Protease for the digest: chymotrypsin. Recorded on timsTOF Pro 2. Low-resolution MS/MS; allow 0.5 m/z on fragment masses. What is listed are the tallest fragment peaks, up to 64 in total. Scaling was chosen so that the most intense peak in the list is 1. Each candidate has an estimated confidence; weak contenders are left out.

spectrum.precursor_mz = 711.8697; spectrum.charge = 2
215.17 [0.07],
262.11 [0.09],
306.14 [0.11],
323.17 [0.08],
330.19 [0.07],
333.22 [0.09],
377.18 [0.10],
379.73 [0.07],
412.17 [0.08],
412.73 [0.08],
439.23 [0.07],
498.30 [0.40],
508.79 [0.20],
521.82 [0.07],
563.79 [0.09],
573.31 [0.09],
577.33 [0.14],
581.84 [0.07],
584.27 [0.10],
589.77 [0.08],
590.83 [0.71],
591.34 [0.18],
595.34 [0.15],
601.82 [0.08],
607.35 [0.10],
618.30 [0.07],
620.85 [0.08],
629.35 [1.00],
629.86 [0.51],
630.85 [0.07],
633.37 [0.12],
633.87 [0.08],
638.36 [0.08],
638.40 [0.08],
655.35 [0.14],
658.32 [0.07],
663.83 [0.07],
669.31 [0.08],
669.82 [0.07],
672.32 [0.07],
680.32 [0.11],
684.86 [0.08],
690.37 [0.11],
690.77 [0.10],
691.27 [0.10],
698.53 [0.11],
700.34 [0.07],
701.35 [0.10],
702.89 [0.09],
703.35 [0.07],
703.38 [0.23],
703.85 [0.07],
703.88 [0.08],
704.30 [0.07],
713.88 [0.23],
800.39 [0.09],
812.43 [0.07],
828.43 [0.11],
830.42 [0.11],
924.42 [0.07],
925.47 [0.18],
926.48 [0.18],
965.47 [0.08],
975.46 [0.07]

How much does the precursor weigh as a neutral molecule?
Multiplying (m/z − 1.00728) by 2 gives a neutral mass of 1421.725 Da.

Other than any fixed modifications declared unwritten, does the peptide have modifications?
No, none to report.

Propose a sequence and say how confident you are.
1. IESKHKSDFGKF (99%)

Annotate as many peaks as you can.
215.17 a2; 330.19 b3; 333.22 y3-H2O; 498.30 y4; 577.33 b5-H2O; 590.83 y10 2+; 595.34 b5; 629.35 b11 2+; 655.35 y11 2+; 700.34 y6; 702.89 prec-H2O 2+; 828.43 y7; 925.47 b8; 965.47 y8

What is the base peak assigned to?
The peak at m/z 629.35 belongs to b11 2+, i.e. the first 11 residues (IESKHKSDFGK), charge 2+.